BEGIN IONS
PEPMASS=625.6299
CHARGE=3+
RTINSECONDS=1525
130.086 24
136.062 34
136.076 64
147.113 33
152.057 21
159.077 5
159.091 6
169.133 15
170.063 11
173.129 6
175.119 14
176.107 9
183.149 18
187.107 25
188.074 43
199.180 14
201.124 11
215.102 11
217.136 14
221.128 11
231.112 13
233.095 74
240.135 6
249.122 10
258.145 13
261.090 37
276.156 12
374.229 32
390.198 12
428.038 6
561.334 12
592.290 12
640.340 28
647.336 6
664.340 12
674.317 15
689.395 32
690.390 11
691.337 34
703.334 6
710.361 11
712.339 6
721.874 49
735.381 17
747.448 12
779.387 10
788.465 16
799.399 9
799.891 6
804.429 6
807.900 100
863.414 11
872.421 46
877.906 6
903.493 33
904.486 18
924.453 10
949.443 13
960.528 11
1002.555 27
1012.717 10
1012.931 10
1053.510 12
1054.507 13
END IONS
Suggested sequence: MEGDYGYVRLPGFNEK
Probability: 99%
Monoisotopic mass: 1873.8669 Da
Precursor mass error: +0.5 ppm
Explained intensity: 47%
Backbone bonds with an ion: 11 of 15
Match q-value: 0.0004
From protein: Carboxy-terminal processing protease (CCNA_03548, A0A0H3CF90)
Residues: 192-207
Organism: Caulobacter vibrioides
Stretches of unproven order: G6-V8, P11-F13
Matched peaks: 147.113 y1 | 276.156 y2 | 390.198 y3 | 691.337 y6 | 804.429 y7 | 960.528 y8 | 640.340 y11(2+) | 721.874 y12(2+) | 779.387 y13(2+) | 807.900 y14(2+) | 872.421 y15(2+) | 261.090 b2 | 130.086 y1-NH3 | 258.145 y2-H2O | 674.317 y6-NH3 | 863.414 y15-H2O(2+) | 233.095 a2 | 136.076 Y immonium

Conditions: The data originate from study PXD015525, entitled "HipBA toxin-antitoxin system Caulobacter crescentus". Biological source: Caulobacter vibrioides NA1000. Conditions of this sample: strain: NA1000; material: cells; genotype: wild type; time: exponential phase; medium: PYE; extract: SCX fraction, IMAC phosphopeptide enrichment. The digest was prepared with trypsin. Fragmentation: HCD; instrument: Q Exactive.